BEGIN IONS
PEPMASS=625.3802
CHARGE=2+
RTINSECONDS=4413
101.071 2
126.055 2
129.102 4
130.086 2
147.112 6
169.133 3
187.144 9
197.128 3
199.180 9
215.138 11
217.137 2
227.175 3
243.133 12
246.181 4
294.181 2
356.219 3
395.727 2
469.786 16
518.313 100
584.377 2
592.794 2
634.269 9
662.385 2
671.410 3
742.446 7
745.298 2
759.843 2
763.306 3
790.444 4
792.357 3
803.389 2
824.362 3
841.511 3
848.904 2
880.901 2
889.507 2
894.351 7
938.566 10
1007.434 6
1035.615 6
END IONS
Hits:
1. TLPPVASPLQVK	99%
PTMs: none | Molecular formula: C58H100N14O16 | Calculated monoisotopic mass: 1248.7442 Da | Precursor error: +1.3 ppm | Backbone bonds with an ion: 8 of 11 | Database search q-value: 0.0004 | Organism: Marchantia polymorpha | Observed mass: 1248.746 Da | Residues the ladder does not order: T1-L2, P8-Q10
Peak annotations: 518.313 [y(10)^2]; 469.786 [y(9)^2]; 215.138 [b(2)]; 938.566 [y(9)]; 187.144 [a(2)]; 742.446 [y(7)]; 147.112 [y(1)]; 1035.615 [y(10)]; 246.181 [y(2)]; 129.102 [y(1)-H2O]; 841.511 [y(8)]; 197.128 [b(2)-H2O]; 671.410 [y(6)]; 130.086 [y(1)-NH3]; 584.377 [y(5)]; 101.071 [imm(Q)]; 294.181 [b(3)-H2O]

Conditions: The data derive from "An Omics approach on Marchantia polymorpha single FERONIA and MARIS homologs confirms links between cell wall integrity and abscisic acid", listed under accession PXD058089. The material is from Marchantia polymorpha. Protease used: trypsin. Mass spectrometer Q Exactive Plus, fragmentation HCD.